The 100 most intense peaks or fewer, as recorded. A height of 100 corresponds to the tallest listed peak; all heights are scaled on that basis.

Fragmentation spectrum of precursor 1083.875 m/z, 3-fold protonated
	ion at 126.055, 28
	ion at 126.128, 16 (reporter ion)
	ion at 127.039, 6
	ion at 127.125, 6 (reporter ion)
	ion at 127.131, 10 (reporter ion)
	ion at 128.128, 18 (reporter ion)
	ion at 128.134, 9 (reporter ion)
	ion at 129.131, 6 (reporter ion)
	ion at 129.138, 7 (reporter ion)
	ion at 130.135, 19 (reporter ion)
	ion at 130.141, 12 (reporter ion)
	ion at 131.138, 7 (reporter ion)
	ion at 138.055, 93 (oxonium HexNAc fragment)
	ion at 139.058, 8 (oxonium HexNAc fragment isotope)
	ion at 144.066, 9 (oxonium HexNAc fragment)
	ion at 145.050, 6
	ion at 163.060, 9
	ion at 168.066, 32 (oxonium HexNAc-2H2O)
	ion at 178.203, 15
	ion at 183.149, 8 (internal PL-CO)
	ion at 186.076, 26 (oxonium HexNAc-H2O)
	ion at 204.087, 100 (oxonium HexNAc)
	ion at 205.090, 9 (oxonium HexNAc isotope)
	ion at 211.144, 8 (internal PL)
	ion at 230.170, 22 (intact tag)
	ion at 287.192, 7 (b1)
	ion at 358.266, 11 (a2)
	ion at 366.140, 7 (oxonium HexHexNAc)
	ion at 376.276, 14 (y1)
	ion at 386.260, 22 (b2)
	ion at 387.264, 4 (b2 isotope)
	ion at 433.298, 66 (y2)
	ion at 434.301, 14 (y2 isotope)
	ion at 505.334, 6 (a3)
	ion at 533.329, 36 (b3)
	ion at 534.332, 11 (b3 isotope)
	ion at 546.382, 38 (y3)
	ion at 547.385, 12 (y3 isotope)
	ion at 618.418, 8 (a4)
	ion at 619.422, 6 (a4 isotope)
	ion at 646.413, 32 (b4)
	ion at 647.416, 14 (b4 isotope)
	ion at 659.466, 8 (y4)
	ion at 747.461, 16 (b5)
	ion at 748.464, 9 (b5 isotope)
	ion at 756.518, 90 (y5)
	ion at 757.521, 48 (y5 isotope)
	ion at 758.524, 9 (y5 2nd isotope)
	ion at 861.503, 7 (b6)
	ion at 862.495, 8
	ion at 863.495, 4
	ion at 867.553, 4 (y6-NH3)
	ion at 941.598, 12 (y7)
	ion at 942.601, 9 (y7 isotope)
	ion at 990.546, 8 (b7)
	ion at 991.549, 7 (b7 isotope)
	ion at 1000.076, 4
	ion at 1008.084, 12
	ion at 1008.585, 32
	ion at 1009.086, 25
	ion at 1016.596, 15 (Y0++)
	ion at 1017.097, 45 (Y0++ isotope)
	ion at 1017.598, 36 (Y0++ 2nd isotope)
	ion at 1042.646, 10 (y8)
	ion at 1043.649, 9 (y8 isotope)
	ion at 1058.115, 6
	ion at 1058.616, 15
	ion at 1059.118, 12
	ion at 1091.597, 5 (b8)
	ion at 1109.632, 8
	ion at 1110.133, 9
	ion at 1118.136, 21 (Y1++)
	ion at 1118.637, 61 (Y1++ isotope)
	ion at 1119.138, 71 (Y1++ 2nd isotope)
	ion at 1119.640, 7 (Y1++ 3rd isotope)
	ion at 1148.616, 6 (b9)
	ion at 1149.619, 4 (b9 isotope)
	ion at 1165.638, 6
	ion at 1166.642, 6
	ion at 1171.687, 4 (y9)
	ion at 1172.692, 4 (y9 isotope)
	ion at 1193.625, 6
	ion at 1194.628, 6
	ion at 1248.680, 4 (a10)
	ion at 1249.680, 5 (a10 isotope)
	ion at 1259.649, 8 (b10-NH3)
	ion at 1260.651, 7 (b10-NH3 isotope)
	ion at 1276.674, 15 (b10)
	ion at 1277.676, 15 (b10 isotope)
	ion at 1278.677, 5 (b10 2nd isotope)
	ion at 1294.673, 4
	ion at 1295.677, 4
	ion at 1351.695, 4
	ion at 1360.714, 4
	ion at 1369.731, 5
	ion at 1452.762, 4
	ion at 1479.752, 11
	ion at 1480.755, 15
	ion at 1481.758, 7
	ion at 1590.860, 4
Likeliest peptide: (tmt)-GVFITN(HexNAc2Hex5)ETGQPLIGK(tmt) selected as M+1 90%
Theoretical neutral mass: 3247.5999 Da; Species: Mus musculus; Stretches of unproven order: none

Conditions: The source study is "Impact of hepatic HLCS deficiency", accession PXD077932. The analysed material came from Mus musculus. Conditions of this sample: run type: fraction series; material: liver; genotype: Hlcs floxed; time: 24 h fasted; tmt mix: eGFP-injected control and iCre-injected Hlcs liver knockout; fraction: 9. The sample was digested using trypsin. Fragmentation was carried out by HCD, with Orbitrap Fusion Lumos as the instrument.